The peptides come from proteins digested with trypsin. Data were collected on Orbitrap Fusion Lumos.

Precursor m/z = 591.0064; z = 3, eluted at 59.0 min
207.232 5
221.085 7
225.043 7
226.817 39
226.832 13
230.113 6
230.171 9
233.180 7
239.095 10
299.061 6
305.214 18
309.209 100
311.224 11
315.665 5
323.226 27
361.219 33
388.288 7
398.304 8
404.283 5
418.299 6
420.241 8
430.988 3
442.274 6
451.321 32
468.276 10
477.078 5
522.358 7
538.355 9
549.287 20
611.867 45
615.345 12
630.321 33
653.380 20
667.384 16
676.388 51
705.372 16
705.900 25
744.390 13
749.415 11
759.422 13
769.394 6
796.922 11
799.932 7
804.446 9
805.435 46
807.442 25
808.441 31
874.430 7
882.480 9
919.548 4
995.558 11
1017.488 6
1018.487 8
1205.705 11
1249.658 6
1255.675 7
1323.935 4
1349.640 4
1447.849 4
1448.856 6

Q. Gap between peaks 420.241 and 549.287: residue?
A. Gap of 129.046 observed, consistent with residue mass 129.043 for glutamate (E).

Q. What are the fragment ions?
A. 361.219 = y3, 630.321 = y6, 315.665 = y6^2+, 611.867 = y11^2+, 676.388 = y12^2+, 420.241 = b1, 549.287 = b2, 759.422 = b4, 705.900 = b10^2+, 749.415 = b11^2+, 230.113 = y4-NH3^2+, 769.394 = y7-NH3, 882.480 = y8-NH3, 995.558 = y9-NH3, 1205.705 = y11-NH3, 667.384 = y12-H2O^2+, 305.214 = cleaved tag

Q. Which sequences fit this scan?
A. [+304.2071]-DEPILLRPGDSVR 99%

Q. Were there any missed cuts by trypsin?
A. It has none.